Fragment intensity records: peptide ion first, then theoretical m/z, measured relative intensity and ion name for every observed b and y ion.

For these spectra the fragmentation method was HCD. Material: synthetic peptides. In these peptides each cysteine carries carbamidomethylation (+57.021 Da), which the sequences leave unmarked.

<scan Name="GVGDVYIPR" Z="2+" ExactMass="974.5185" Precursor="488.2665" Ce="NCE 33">
<masses>157.097 175.119 214.119 272.172 329.146 385.256 428.214 548.319 647.388 762.414 801.414 819.436</masses>
<heights>260 120 60 240 110 160 20 649 460 120 20 999</heights>
<ann>"b2" "y1" "b3" "y2" "b4" "y3" "b5" "y4" "y5" "y6" "b8" "y7"</ann>
</scan>

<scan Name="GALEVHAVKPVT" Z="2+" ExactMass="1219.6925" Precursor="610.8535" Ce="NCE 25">
<masses>110.071 120.066 129.066 219.134 242.150 316.187 371.193 376.227 425.761 444.282 453.264 470.261 490.282 501.790 543.350 546.824 551.324 582.343 607.320 614.387 678.357 751.446 777.425 850.515 905.520 979.557 1092.641 1101.641</masses>
<heights>10 20 20 10 130 589 250 100 140 310 10 160 130 160 150 220 999 30 270 240 280 509 679 150 420 70 10 20</heights>
<ann>"imm(H)" "y1" "b2" "y2" "b3" "y3" "b4" "y7++" "y8++" "y4" "b9++" "b5" "y9++" "b10++" "y5" "y10++" "b11++" "y11++" "b6" "y6" "b7" "y7" "b8" "y8" "b9" "y9" "y10" "b11"</ann>
</scan>

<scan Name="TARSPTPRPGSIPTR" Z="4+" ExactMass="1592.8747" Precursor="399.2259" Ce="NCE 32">
<masses>173.092 175.119 187.113 208.616 257.143 276.167 307.666 329.193 356.193 364.208 373.219 416.225 434.243 474.604 482.770 490.785 498.283 511.281 513.278 541.309 554.797 589.836 611.339 614.326 630.357 633.352 727.410</masses>
<heights>30 220 220 10 80 160 40 60 80 20 819 100 70 80 20 999 230 90 30 300 639 20 30 30 20 20 150</heights>
<ann>"b2" "y1" "y3++" "b4++" "b5++" "y2" "b6++" "b3" "b7++" "y7++" "y3" "b4" "b8++" "y13+++" "b9++" "y9++" "y14+++" "b10++" "b5" "y10++" "b11++" "y11++" "b12++" "b6" "y6" "y12++" "y7"</ann>
</scan>

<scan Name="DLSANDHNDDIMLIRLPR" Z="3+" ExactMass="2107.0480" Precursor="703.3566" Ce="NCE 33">
<masses>175.119 229.118 272.172 316.150 385.256 449.786 506.328 541.357 563.842 678.377 746.906 753.316 767.525 804.420 861.441 896.960 940.476 982.386 1011.650 1097.413 1126.677</masses>
<heights>118 397 73 191 73 29 676 29 279 500 999 44 15 367 514 338 602 44 103 88 59</heights>
<ann>"y1" "b2" "y2" "b3" "y3" "y7++" "y8++" "y4" "y9++" "y11++" "y12++" "b7" "y6" "y13++" "y14++" "y15++" "y16++" "b9" "y8" "b10" "y9"</ann>
</scan>

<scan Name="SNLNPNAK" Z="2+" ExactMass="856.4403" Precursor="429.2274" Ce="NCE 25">
<masses>147.113 202.082 218.150 315.166 328.690 332.193 385.711 429.246 526.262 543.289 656.373 770.416</masses>
<heights>30 539 40 110 20 40 20 999 30 370 400 20</heights>
<ann>"y1" "b2" "y2" "b3" "y6++" "y3" "y7++" "y4" "b5" "y5" "y6" "y7"</ann>
</scan>

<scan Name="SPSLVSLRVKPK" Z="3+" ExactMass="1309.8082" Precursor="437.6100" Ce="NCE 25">
<masses>147.113 185.092 244.166 272.124 385.208 414.277 463.811 520.353 563.869 612.395 827.546 926.615</masses>
<heights>20 220 70 30 10 50 190 150 999 120 20 20</heights>
<ann>"y1" "b2" "y2" "b3" "b4" "y7++" "y8++" "y9++" "y10++" "y11++" "y7" "y8"</ann>
</scan>